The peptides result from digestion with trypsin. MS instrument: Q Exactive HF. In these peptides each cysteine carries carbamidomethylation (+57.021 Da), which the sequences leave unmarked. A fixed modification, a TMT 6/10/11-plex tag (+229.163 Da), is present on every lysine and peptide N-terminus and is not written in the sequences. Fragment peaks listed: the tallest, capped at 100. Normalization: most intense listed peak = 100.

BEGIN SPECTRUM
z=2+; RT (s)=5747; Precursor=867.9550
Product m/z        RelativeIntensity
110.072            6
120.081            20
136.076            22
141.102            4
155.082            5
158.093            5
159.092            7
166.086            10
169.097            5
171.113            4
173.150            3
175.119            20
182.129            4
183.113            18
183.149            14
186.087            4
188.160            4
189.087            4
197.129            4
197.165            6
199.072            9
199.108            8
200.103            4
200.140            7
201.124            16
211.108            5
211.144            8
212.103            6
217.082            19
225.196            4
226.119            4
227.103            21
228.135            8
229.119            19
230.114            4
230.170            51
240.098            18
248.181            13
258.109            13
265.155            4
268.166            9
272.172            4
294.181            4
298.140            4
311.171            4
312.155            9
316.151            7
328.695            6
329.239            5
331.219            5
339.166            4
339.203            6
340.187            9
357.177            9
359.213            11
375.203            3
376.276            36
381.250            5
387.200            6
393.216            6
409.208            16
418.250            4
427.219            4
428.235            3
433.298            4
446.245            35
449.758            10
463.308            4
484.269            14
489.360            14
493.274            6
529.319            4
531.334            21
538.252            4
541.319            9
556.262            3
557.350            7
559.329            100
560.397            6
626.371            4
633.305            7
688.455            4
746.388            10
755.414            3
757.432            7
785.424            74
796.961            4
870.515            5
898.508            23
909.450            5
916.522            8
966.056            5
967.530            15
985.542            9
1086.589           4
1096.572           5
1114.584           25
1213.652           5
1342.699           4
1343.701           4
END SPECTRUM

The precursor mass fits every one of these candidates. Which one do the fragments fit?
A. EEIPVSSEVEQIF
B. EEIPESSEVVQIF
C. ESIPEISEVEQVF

Candidate C. Compare the matched b and y ions: 2 for A, 2 for B and 12 for C.

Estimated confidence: 0.99
Assigned peaks: 120.081 imm. F; 166.086 y1; 230.170 intact tag; 265.155 y2; 298.140 SEV-18 internal; 316.151 SEV internal; 331.219 a1; 339.166 VEQ-18 internal; 340.187 IPE internal; 357.177 VEQ internal; 359.213 b1; 375.203 y3-18; 393.216 y3; 418.250 a2; 427.219 SIPE internal; 428.235 b2-18; 446.245 b2; 531.334 a3; 541.319 b3-18; 556.262 PEISE internal; 559.329 b3; 757.432 a5; 785.424 b5; 870.515 a6; 898.508 b6; 967.530 b7-18; 985.542 b7; 1086.589 a8; 1096.572 b8-18; 1114.584 b8; 1213.652 b9; 1342.699 b10; 1343.701 b10 13C